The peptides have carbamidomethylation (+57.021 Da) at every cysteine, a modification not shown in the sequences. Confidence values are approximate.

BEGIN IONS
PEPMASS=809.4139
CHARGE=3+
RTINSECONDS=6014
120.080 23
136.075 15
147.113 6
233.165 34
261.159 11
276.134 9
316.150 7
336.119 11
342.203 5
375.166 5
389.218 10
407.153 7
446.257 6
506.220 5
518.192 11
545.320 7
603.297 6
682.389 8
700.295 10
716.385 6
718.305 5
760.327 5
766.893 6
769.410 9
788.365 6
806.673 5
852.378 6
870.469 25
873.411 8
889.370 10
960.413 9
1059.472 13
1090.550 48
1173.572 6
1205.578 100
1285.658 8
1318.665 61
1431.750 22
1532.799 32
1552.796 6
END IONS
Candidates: {"LFQAGYDVTLIDGYTSHVEAVK": "confident"}
Mods: none
Calculated mass: 2425.2165 Da
Precursor mass error: +1.4 ppm
Share of listed intensity explained: 80%
Bonds covered: 13 of 21
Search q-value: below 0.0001
Peaks accounted for:
imm F: 120.080
imm Y: 136.075
y1: 147.113
a2: 233.165
b2: 261.159
int FQ: 276.134
int DVT: 316.150
int GYD: 336.119
int LID: 342.203
b3: 389.218
int AGYD: 407.153
y4: 446.257
y5: 545.320
y11^2+: 603.297
y6: 682.389
y13^2+: 716.385
y14^2+: 766.893
y7: 769.410
y8: 870.469
y10: 1090.550
y11: 1205.578
y12: 1318.665
y13: 1431.750
y14: 1532.799

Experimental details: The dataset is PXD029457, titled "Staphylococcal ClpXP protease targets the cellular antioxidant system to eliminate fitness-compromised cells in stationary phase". Species: Staphylococcus aureus. Cleaved with trypsin. The mass spectrometer was Orbitrap Fusion Lumos.